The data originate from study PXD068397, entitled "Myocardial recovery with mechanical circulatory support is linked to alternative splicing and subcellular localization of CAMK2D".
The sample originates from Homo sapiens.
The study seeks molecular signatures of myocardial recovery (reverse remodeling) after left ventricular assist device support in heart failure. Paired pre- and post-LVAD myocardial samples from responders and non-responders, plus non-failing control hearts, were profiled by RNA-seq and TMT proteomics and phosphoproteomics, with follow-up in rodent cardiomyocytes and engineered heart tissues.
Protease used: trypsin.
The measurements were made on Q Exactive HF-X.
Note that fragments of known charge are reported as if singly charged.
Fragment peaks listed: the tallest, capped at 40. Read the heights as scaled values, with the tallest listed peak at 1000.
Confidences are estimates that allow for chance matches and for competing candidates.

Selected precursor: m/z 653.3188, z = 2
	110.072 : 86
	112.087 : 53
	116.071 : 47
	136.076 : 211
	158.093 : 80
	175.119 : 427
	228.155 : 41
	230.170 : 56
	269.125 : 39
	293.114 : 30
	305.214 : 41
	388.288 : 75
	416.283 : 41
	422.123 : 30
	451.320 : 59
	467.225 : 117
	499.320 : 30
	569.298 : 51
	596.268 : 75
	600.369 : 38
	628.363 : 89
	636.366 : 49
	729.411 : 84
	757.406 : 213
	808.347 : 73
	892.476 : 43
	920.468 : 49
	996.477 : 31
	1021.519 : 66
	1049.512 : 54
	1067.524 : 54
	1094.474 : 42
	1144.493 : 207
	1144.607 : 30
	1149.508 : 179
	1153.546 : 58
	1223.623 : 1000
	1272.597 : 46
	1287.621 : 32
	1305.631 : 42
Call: (tmtpro)-LM(diox)EEYER 0.90
Modifications: a TMTpro tag on the N-terminus and dioxidation on M2
Monoisotopic mass: 1304.6243 Da
Precursor error: -1.0 ppm
Share of listed intensity explained: 26%
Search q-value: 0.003
Protein match: Alpha-actinin-2 (ACTN2, P35609)
Species: Homo sapiens
Measured neutral mass: 1304.623 Da
Marked peaks:
mz,ion
112.087,imm(R-NH3)
136.076,imm(Y)
158.093,y1-NH3
175.119,y1
305.214,tag ion
422.123,int. M(diox)EE
467.225,y3
596.268,y4
1305.631,parent